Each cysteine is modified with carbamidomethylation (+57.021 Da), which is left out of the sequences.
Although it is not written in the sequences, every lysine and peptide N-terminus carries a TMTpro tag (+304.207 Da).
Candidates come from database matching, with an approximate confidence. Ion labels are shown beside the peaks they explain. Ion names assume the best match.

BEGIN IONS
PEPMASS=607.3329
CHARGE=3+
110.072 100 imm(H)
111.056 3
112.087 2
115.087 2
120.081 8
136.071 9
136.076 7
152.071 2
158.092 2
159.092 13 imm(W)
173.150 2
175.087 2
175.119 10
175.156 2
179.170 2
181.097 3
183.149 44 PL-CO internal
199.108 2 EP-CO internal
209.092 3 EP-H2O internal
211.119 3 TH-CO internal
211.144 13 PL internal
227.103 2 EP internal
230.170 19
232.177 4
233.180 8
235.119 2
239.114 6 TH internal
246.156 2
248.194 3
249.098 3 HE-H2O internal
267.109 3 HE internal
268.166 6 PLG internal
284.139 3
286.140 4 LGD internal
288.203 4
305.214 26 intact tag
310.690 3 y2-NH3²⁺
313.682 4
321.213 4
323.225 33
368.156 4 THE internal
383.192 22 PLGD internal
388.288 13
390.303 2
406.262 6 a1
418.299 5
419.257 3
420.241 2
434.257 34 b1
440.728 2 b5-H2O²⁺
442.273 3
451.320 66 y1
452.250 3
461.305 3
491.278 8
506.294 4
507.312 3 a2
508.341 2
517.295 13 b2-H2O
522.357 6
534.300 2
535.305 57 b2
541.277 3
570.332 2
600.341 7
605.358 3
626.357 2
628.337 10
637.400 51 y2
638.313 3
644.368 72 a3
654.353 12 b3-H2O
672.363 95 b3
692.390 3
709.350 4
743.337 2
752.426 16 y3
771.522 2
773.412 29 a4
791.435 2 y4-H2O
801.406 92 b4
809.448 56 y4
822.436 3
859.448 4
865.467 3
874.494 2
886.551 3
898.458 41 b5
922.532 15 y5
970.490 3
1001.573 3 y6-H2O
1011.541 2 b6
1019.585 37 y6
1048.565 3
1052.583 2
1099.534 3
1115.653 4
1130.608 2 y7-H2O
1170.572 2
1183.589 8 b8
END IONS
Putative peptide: ETHEPLGDWK
Match probability: 0.99
Molecular formula: C70[13C]14H128N16[15N]4O24
Mass error: +0.4 ppm
Bonds covered: 9 of 9
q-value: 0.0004
Protein match: Multifunctional fusion protein (ALDH4A1, A0A9F3QT64)
Location: 587-596
Observed mass: 1818.977 Da
Order not fixed by the main ion series: none

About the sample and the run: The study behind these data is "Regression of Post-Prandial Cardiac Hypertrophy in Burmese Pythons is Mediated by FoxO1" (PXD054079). The sample originates from Python bivittatus. Sample conditions: material: heart ventricle tissue; mixed: pooled feeding timepoints (TMT multiplex). Protease: trypsin. Acquired on Q Exactive HF-X. Where isotope peaks gave a fragment's charge, it was converted to its singly charged m/z.